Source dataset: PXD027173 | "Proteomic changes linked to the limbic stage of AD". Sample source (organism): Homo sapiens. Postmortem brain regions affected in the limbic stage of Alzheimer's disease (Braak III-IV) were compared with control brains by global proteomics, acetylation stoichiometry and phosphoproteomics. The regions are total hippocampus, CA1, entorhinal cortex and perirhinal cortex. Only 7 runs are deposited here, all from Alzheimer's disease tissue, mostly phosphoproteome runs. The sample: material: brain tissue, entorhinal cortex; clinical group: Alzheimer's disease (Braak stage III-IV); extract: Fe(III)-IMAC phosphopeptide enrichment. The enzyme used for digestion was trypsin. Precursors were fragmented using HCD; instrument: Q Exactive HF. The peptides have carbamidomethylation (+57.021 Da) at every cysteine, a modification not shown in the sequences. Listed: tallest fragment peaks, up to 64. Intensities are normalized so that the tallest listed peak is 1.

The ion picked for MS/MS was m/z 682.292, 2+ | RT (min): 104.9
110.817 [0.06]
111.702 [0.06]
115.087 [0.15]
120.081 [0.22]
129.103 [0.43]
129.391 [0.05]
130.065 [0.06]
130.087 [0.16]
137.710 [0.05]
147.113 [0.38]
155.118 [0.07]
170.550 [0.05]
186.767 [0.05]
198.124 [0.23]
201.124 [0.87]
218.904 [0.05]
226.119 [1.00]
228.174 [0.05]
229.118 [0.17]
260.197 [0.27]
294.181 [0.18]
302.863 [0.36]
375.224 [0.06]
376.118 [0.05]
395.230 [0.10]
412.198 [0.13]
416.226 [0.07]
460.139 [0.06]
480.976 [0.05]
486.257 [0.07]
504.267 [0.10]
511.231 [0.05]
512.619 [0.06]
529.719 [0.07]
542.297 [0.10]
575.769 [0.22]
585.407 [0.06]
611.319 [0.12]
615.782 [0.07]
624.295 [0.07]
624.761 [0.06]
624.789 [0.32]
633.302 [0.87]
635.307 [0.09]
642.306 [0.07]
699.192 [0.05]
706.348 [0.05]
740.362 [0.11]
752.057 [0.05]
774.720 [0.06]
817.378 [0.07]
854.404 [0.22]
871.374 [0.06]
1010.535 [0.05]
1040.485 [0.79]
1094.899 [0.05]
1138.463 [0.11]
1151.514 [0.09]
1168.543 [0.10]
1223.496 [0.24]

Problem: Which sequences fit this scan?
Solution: PQWNES[Phospho]FTFK, very strong

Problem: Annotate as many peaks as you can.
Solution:
226.119: b2
633.302: precursor-H3PO4++
1040.485: y8-H3PO4
129.103: y1-H2O
147.113: y1
198.124: a2
120.081: F immonium
854.404: y7-H3PO4
294.181: y2
130.087: y1-NH3
412.198: b3
611.319: y5-H3PO4
1138.463: y8
740.362: y6-H3PO4
542.297: y4
395.230: y3
1168.543: y9-H3PO4
871.374: b7-H3PO4
624.761: y9-H2O++

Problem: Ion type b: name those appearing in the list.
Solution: b2 and b3.

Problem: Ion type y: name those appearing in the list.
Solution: y1, y2, y3, y4 and y8.

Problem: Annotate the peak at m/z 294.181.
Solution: The peak at m/z 294.181 comes from y2, that is, the last 2 residues (FK), charge 1+.